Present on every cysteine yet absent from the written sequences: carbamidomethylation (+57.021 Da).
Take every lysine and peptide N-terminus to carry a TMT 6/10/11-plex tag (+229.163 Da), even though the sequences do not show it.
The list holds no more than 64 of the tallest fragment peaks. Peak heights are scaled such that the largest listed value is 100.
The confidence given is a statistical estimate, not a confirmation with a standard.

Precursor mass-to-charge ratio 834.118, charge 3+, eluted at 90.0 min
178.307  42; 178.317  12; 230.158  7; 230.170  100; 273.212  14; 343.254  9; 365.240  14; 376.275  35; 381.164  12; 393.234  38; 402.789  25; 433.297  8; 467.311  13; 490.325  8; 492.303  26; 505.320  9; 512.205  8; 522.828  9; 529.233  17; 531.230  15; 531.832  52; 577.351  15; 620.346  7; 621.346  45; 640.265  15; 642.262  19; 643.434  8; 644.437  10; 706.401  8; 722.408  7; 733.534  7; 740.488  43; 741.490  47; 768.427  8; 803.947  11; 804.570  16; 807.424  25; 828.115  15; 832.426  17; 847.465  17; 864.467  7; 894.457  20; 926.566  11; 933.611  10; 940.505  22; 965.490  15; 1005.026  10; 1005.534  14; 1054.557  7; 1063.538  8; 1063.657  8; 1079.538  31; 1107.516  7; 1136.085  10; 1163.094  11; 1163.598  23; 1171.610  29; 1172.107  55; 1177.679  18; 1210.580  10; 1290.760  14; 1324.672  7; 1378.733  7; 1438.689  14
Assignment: YVEWSANMLDEEAKK - very strong, 99%
Bonds covered: 14 of 14 | Neutral mass: 2499.332 Da | Residues the ladder does not order: none
Annotation: cleaved tag (230.170); a1 (365.240); y1 (376.275); b1 (393.234); y3(2+) (402.789); y4(2+) (467.311); b2 (492.303); y5-H2O(2+) (522.828); y5(2+) (531.832); b3 (621.346); y2 (733.534); y9(2+) (768.427); y10(2+) (803.947); y3 (804.570); b4 (807.424); precursor-H2O(3+) (828.115); y11(2+) (847.465); b5 (894.457); y4 (933.611); y12(2+) (940.505); b6 (965.490); y13(2+) (1005.026); y13(2+) 13C (1005.534); y14(2+) (1054.557); b7 (1079.538); y6 (1177.679); b8 (1210.580); y7 (1290.760); b10 (1438.689)
Apparently also in the isolation window: LFMTLPDDEK (2+, m/z 833.96): b2 (490.325); y2 (505.320); y3 (620.346); b4 (722.408); y5 (832.426); y9 (1324.672)

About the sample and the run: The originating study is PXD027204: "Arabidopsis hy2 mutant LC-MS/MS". Derived from Arabidopsis thaliana. Sample conditions: strain: Col-4; material: seedlings; genotype: wild type; medium: half-strength Murashige and Skoog, 1% sucrose, agar; fraction: 5. For digestion, trypsin was used. Data were collected with HCD fragmentation on Orbitrap Fusion Lumos.